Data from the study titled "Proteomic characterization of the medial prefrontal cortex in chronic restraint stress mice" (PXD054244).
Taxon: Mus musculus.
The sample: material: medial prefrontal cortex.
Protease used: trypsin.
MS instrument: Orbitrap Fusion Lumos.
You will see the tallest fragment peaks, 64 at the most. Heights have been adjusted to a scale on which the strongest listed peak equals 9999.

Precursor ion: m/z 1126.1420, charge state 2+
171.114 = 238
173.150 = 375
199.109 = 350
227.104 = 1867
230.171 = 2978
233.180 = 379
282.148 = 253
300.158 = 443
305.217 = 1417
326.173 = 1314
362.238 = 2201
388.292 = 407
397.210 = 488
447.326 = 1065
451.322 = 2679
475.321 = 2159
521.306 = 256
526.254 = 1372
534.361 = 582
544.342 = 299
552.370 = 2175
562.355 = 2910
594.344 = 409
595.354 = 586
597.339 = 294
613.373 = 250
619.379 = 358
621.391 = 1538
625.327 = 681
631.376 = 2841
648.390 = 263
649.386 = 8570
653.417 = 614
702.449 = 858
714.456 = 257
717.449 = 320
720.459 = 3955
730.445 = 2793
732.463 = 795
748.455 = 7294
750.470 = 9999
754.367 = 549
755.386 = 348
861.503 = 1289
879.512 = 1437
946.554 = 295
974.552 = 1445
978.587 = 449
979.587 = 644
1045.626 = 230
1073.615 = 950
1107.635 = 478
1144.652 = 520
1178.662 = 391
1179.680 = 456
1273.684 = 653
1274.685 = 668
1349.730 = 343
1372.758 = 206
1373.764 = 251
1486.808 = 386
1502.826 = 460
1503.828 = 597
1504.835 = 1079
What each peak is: internal-VA 171.11, internal-PT 199.11, internal-PE 227.10, internal-EVA-H2O 282.15, internal-EVA 300.16, cleaved tag 305.22, internal-VPE 326.17, b1 362.24, internal-PEVA 397.21, a2 447.33, y1 451.32, b2 475.32, internal-PEVAE 526.25, a3 534.36, b3-H2O 544.34, y2 552.37, b3 562.36, a4 621.39, b4-H2O 631.38, b4 649.39, y3 653.42, a5 720.46, b5-H2O 730.45, y4-H2O 732.46, b5 748.46, y4 750.47, y5-H2O 861.50, y5 879.51, a7 946.55, b7 974.55, y6 978.59, a8 1045.63, b8 1073.62, y7 1107.64, b9 1144.65, y8 1178.66, b11 1372.76, b11+i 1373.76, y11-NH3 1486.81, y11 1503.83, y11+i 1504.84
Matches:
1) (+304.21)-GLSSVPEVAEVEPTTK(+304.21)	0.99
Mods: a TMTpro tag on the N-terminus and a TMTpro tag on K16 | Formula: C87[13C]14H169N19[15N]4O33 | Calculated mass: 2250.2604 Da | Error: +4.0 ppm | Explained intensity: 85% | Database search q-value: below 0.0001 | Neutral mass: 2250.269 Da | Order taken from the database: P6-E7